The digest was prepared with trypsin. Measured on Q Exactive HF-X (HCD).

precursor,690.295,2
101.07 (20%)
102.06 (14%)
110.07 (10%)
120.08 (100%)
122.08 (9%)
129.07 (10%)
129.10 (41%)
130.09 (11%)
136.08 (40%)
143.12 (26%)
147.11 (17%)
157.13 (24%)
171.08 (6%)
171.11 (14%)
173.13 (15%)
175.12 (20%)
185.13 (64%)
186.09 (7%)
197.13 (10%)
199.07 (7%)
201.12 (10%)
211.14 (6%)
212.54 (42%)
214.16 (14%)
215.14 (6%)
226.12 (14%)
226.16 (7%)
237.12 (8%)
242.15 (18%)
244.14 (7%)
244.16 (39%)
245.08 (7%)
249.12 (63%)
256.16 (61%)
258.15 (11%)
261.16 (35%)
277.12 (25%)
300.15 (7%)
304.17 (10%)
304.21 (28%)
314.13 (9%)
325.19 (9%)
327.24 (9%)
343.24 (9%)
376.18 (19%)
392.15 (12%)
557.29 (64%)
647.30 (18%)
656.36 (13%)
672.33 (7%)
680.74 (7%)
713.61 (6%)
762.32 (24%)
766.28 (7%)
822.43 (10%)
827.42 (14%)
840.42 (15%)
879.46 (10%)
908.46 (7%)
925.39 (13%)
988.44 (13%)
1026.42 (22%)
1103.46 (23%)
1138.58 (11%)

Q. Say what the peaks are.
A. 102.06 imm(E) | 120.08 imm(F) | 129.10 y1-H2O+ | 130.09 y1-NH3+ | 147.11 y1+ | 226.16 y2-H2O+ | 244.16 y2+ | 249.12 a2+ | 277.12 b2+ | 314.13 internal PSE | 392.15 b3+ | 557.29 y5+ | 656.36 y6+ | 827.42 y8+ | 988.44 y9+ | 1103.46 y10+

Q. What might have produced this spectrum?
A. FEDC(cm)GNVPSEPK
Confidence: 99%